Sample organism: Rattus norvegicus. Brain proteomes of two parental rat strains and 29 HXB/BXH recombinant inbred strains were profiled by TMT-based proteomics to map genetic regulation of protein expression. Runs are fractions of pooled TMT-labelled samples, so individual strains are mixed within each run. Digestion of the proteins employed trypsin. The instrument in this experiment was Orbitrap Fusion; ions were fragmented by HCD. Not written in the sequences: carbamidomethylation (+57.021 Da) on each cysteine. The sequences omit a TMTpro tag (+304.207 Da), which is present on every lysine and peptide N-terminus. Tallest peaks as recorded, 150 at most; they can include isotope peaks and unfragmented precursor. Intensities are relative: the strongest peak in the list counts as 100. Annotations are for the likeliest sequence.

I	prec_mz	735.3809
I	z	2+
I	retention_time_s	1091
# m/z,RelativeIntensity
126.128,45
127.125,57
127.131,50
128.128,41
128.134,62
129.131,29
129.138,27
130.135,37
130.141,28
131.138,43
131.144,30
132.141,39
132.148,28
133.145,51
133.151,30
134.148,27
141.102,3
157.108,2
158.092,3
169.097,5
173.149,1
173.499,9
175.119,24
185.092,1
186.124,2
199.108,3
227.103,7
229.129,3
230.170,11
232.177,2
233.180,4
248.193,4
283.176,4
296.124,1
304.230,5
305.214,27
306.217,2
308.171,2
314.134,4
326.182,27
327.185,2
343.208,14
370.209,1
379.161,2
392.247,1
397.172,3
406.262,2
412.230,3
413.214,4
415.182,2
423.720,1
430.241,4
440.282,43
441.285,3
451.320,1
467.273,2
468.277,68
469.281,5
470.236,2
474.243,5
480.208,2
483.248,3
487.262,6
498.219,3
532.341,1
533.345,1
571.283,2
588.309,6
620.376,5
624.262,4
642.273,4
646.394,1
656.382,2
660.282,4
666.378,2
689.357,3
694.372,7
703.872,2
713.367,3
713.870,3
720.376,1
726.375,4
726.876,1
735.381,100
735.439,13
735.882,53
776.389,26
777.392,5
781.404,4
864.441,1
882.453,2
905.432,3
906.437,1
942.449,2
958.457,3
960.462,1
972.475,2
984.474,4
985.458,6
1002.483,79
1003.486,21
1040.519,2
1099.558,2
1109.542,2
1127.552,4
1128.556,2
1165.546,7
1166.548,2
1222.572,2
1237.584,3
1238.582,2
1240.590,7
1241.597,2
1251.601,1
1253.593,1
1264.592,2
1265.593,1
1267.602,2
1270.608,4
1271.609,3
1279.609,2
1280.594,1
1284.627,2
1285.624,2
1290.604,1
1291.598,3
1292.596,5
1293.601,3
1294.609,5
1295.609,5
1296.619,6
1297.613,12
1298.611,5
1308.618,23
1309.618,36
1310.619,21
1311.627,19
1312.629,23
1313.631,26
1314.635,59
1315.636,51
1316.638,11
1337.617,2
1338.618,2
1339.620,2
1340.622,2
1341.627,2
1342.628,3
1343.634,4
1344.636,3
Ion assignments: 126.128 = reporter ion, 127.125 = reporter ion, 127.131 = reporter ion, 128.128 = reporter ion, 128.134 = reporter ion, 129.131 = reporter ion, 129.138 = reporter ion, 130.135 = reporter ion, 130.141 = reporter ion, 131.138 = reporter ion, 131.144 = reporter ion, 132.141 = reporter ion, 132.148 = reporter ion, 133.145 = reporter ion, 133.151 = reporter ion, 134.148 = reporter ion, 141.102 = PA-CO internal, 157.108 = y1-H2O, 158.092 = y1-NH3, 169.097 = PA internal, 175.119 = y1, 185.092 = SP internal, 199.108 = PE-CO internal, 227.103 = PE internal, 229.129 = y2-NH3, 296.124 = PES-H2O internal, 305.214 = intact tag, 306.217 = intact tag iso1, 314.134 = PES internal, 326.182 = y3-NH3, 327.185 = y3-NH3 iso1, 343.208 = y3, 412.230 = y4-H2O, 413.214 = y4-NH3, 415.182 = PEST internal, 430.241 = y4, 440.282 = a1, 441.285 = a1 iso1, 468.277 = b1, 469.281 = b1 iso1, 470.236 = y5-NH3, 487.262 = y5, 571.283 = y6-NH3, 588.309 = y6, 666.378 = a3, 689.357 = y7, 694.372 = b3, 726.375 = precursor-H2O²⁺, 726.876 = precursor-H2O²⁺ iso1, 735.381 = precursor²⁺, 735.882 = precursor²⁺ iso1, 776.389 = y8, 777.392 = y8 iso1, 781.404 = b4, 864.441 = b5-H2O, 882.453 = b5, 905.432 = y9, 906.437 = y9 iso1, 984.474 = y10-H2O, 985.458 = y10-NH3, 1002.483 = y10, 1003.486 = y10 iso1, 1040.519 = b7, 1099.558 = a8, 1109.542 = b8-H2O, 1127.552 = b8, 1128.556 = b8 iso1
Ranked matches: {"YPESTTGSPAR": 0.99}
Modified residues: only the fixed ones
Formula: C57[13C]7H101N15[15N]2O22
Precursor error: -0.7 ppm
Matched intensity: 71%
Backbone bonds with an ion: 9 of 10
From protein: Voltage-gated potassium channel subunit beta-2 (Kcnab2, P62483)
Order not fixed by the main ion series: P9-A10